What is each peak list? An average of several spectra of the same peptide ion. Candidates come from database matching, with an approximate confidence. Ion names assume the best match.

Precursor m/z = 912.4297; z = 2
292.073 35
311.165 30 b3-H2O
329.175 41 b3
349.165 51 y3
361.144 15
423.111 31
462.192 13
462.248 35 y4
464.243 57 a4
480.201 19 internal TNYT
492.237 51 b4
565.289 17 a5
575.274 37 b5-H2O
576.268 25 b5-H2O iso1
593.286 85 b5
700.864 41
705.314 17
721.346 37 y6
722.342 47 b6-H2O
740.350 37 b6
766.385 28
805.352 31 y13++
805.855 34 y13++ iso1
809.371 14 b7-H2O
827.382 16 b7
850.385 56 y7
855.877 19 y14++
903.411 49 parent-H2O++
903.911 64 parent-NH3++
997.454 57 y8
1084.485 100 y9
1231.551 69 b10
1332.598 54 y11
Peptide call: LTNYTFSFEQMLSDK (99%)
Modifications: none | Chemical formula: C82H122N18O27S | Explained intensity: 86% | Cleavages seen: 12 of 14 | Order not shown by the fragments: S13-K15

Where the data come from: The sample originates from Zea mays. The technique used to fragment the peptides was CID.